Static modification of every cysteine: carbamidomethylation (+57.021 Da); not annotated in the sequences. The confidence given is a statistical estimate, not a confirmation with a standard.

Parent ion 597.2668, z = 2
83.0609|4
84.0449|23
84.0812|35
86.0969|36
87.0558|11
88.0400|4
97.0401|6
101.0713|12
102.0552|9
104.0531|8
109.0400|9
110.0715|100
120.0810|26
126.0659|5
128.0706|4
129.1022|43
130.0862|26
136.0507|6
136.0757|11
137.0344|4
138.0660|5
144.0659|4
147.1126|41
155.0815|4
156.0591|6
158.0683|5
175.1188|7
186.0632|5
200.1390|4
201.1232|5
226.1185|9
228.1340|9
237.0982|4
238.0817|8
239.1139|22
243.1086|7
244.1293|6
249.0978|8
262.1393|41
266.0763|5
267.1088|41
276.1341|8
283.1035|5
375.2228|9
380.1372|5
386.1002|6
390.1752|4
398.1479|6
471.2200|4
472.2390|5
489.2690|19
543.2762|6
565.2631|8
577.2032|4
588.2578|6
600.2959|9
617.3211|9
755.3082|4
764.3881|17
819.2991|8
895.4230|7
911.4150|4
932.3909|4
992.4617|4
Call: HEM(diox)FQNLDK (good)
Modifications: dioxidation on M3 | Precursor error: +0.6 ppm | Intensity explained: 78% | Backbone bonds with an ion: 7 of 8 | From protein: 3-hydroxybutyryl-CoA dehydrogenase (HMP0721_1665, E6MHW0) | Position in protein: 97-105 | Species: Pseudoramibacter alactolyticus | Neutral mass: 1192.519 Da | Residues whose order the peaks leave open: H1-E2
Peak annotations: Imm-E-H2O 84.0449, Imm-K-NH3 84.0812, Imm-L/I 86.0969, Imm-N 87.0558, Imm-D 88.0400, Imm-Q 101.0713, Imm-E 102.0552, Imm-M 104.0531, Imm-H 110.0715, Imm-F 120.0810, y1-H2O 129.1022, y1-NH3 130.0862, y1 147.1126, int. NL-CO 200.1390, int. NL 228.1340, a2 239.1139, int. QN 243.1086, y2-H2O 244.1293, b2-H2O 249.0978, y2 262.1393, b2 267.1088, int. FQ 276.1341, y3 375.2228, int. FQN 390.1752, int. QNLD 471.2200, y4-NH3 472.2390, y4 489.2690, b4 577.2032, precursor-H2O(2+) 588.2578, y5-NH3 600.2959, y5 617.3211, y6 764.3881, b6 819.2991, b7 932.3909

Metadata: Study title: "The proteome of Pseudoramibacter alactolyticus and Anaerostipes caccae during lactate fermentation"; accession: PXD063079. The study covers Anaerostipes caccae and Pseudoramibacter alactolyticus. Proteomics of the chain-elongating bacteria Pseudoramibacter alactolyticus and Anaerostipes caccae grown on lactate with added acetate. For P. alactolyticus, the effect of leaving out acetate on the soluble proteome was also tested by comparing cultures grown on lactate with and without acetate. The sample: material: cells; time: mid-exponential phase. Protease for the digest: trypsin. The peptide ions were fragmented by HCD; the mass spectrometer was Q Exactive.